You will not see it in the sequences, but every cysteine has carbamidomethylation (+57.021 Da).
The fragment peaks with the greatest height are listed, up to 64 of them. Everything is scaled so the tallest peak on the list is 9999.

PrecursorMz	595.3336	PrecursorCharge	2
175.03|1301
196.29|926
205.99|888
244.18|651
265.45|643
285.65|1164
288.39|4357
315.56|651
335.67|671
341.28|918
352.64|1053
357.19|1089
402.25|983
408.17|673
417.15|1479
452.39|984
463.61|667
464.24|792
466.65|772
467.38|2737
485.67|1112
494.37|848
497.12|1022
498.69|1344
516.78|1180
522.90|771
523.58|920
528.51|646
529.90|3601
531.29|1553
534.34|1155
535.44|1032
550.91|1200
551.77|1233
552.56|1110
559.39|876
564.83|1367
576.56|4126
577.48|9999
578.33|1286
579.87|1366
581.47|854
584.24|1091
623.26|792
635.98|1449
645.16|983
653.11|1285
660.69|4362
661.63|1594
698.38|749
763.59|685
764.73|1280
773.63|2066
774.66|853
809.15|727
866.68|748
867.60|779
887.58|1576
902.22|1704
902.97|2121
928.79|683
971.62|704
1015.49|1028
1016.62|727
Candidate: unknown

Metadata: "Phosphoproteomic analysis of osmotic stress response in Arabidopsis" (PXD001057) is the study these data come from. The biological material was derived from Arabidopsis thaliana. Experimental condition: strain: Columbia-0; genotype: wild type; time: 10 d growth, 5 min treatment; medium: modified Murashige and Skoog liquid medium with 1% sucrose; extract: soluble fraction, phosphopeptides enriched by TiO2; fraction: SCX fraction 7. Instrument = LTQ Orbitrap. Expect fragment mass errors of up to 0.5 m/z.